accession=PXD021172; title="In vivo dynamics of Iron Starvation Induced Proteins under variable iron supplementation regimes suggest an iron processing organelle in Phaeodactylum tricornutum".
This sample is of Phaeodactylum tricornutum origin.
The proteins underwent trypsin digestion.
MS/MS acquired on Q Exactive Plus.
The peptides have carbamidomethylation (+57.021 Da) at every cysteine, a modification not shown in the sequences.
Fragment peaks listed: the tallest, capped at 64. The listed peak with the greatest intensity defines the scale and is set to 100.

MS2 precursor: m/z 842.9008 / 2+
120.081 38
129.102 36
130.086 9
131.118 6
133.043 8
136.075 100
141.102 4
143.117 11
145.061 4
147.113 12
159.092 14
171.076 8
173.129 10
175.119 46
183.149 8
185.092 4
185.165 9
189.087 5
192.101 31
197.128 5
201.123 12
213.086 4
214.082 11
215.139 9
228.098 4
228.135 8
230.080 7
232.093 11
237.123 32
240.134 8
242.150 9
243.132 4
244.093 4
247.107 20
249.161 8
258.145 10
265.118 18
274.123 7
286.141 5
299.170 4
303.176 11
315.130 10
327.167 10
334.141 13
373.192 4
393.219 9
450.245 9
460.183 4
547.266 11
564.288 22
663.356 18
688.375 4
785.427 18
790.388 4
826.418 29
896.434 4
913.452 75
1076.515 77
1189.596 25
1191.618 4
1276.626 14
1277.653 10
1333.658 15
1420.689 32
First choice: YTSGSLYSYVNFQR
ID confidence: very high, 99%
Modifications: none; Monoisotopic mass: 1683.7893 Da; Intensity explained: 69%; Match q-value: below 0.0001; Measured neutral mass: 1683.787 Da
Marked peaks:
* 136.075 = imm Y
* 1076.515 = y8
* 913.452 = y7
* 175.119 = y1
* 120.081 = imm F
* 237.123 = a2
* 1420.689 = y12
* 826.418 = y6
* 1189.596 = y9
* 564.288 = y4
* 247.107 = b2-H2O
* 663.356 = y5
* 265.118 = b2
* 1333.658 = y11
* 1276.626 = y10
* 334.141 = b3-H2O
* 201.123 = int(SL)
* 232.093 = int(SGS)
* 547.266 = y4-NH3
* 214.082 = int(SGS-H2O)
* 303.176 = y2
* 173.129 = int(SL-CO)
* 258.145 = int(GSL)
* 450.245 = y3
* 171.076 = int(TS-H2O)
* 240.134 = int(GSL-H2O)
* 189.087 = int(TS)
* 145.061 = int(SG)